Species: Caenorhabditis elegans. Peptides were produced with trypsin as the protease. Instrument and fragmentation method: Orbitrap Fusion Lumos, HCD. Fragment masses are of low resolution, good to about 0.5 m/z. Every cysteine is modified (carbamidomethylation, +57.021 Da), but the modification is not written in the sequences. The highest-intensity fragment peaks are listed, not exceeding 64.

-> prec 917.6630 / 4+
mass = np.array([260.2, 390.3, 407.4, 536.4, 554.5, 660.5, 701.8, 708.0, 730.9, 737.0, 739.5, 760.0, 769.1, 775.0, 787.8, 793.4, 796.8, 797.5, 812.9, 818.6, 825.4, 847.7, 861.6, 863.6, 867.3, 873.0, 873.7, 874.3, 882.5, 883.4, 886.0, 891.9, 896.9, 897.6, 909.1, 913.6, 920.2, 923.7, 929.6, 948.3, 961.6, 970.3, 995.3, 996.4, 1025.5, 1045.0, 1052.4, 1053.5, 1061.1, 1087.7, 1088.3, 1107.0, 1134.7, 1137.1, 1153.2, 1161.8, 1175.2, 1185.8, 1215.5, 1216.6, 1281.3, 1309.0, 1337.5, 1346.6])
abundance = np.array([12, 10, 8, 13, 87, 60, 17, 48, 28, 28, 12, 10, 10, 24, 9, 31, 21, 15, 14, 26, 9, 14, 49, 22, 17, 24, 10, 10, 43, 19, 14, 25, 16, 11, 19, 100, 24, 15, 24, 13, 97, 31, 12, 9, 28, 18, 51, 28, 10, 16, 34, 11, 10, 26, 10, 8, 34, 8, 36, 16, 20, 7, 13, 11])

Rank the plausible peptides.
[Gln->pyro-Glu]-QRPREEQAEPDGTDEAEKASNMYGIGCEEFLK
Estimated probability: 0.99
Alternative assignments: n/a

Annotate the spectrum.
- 260.2: y2
- 390.3: b6++ or y3-NH3
- 407.4: y3
- 536.4: y4
- 554.5: b9++
- 660.5: b11++
- 708.0: b19+++
- 739.5: b13++
- 796.8: b14++
- 818.6: b22+++
- 825.4: y6
- 861.6: b15++
- 873.0: b23+++
- 882.5: y7
- 883.4: y7 isotope
- 896.9: b16++
- 929.6: b25+++ or y16-H2O++
- 961.6: b17++
- 995.3: y8
- 996.4: y8 isotope
- 1025.5: b18++
- 1045.0: b28+++
- 1052.4: y9
- 1053.5: y9 isotope
- 1061.1: b19++
- 1161.8: b21++
- 1175.2: y21++
- 1215.5: y10
- 1216.6: y10 isotope
- 1281.3: y23++
- 1309.0: b23++
- 1346.6: y11

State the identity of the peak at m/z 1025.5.
m/z 1025.5 is identified as b18++, representing the first 18 residues (QRPREEQAEPDGTDEAEK), charge 2+.